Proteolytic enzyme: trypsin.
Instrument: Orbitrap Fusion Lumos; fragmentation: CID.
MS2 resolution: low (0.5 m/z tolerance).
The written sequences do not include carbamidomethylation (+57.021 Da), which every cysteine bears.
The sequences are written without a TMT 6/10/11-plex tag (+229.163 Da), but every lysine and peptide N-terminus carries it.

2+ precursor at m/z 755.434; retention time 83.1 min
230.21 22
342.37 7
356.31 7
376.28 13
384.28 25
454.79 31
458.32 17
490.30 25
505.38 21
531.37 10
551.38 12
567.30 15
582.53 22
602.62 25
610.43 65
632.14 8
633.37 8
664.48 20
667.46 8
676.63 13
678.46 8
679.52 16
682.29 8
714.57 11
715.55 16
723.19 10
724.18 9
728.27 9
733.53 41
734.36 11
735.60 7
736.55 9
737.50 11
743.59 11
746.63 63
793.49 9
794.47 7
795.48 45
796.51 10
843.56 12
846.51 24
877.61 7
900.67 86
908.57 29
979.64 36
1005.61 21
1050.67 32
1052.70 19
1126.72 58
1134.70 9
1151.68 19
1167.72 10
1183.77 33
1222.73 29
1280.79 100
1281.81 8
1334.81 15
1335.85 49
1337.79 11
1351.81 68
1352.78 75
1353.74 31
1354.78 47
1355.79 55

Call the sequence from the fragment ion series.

The precursor has m/z 755.434 and charge 2+, which gives a neutral mass of 1508.853 Da.

The y ladder begins at 19.018 (water plus a proton) and is read from the C-terminus:
y? 531.37: +512.35 = a gap that this step does not resolve
y? 715.55: +184.18 = a gap that could be A + L/I, or P + S
y? 843.56: +128.01 = Q
y? 900.67: +57.11 = G
y? 1126.72: +226.05 = a gap that could be E + P, or L/I + L/I
y? 1183.77: +57.05 = G
Last y ion to whole peptide (MH+): 326.09 = P with the terminal +229.16

b ladder, starting at 1.007 for a proton, read from the N-terminus:
b2 384.28: +383.27 = a gap that could be G + P, after taking off the terminal +229.16
b4 610.43: +226.15 = a gap that could be E + P, or L/I + L/I
b5 667.46: +57.03 = G
b6 795.48: +128.02 = Q
b7 908.57: +113.09 = L/I
b8 979.64: +71.07 = A
b9 1050.67: +71.03 = A
b10 1151.68: +101.01 = T
b11 1222.73: +71.05 = A
b12 1335.85: +113.12 = L/I
Delta mass, final b ion to full peptide (MH+ minus water): 156.00 = R

What the steps support is PG<226.15>GQLAATALR; they leave the rest open. L = Leu or Ile.

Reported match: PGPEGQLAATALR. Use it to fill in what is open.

PE accounts for the 226.15 gap (calc. 226.095).
The peptide's calculated mass is 1508.851 Da.

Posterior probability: 99%
Marked peaks: 342.37 is y3-NH3; 356.31 is a2; 384.28 is b2; 531.37 is y5; 610.43 is b4; 667.46 is b5; 715.55 is y7; 746.63 is precursor-H2O++; 795.48 is b6; 796.51 is b6 iso1; 843.56 is y8; 900.67 is y9; 908.57 is b7; 979.64 is b8; 1050.67 is b9; 1126.72 is y11; 1134.70 is b10-NH3; 1151.68 is b10; 1183.77 is y12; 1222.73 is b11; 1335.85 is b12